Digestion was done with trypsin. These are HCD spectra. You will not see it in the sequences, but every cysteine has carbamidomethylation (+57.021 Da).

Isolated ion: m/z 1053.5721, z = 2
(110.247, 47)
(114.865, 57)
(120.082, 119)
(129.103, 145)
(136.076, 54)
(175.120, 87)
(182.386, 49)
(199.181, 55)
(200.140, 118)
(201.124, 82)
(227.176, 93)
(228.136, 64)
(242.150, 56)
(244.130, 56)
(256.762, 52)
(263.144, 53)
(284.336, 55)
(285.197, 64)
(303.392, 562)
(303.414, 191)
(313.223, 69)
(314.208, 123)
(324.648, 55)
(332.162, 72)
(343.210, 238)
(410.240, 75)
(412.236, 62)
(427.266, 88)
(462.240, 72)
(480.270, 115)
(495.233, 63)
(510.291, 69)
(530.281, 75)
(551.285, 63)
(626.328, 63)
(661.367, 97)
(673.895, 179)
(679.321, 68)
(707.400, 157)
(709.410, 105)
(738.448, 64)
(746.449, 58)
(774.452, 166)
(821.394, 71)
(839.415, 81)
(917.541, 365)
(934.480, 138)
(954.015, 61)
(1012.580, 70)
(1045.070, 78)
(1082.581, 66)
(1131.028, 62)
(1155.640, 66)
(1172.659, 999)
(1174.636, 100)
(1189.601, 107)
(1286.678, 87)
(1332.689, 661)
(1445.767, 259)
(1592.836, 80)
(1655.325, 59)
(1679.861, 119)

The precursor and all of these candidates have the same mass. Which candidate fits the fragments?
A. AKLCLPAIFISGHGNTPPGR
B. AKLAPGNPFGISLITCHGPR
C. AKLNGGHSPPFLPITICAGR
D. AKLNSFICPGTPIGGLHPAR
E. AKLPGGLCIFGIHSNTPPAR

Answer: D
The number of matched b and y ions is 4 for A, 4 for B, 6 for C, 19 for D and 5 for E.

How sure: secure, 99%
Identified fragments: 120.082 imm. F, 175.120 y(1), 200.140 b(2), 228.136 int. LN, 313.223 b(3), 343.210 y(3), 410.240 b(4)-NH3, 427.266 b(4), 462.240 int. LNSF, 480.270 y(4), 661.367 b(6), 707.400 y(7), 774.452 b(7), 917.541 y(9), 934.480 b(8), 954.015 y(18)++, 1045.070 precursor-NH3++, 1155.640 y(12)-NH3, 1172.659 y(12), 1189.601 b(11), 1286.678 b(12), 1332.689 y(13), 1445.767 y(14), 1592.836 y(15), 1679.861 y(16)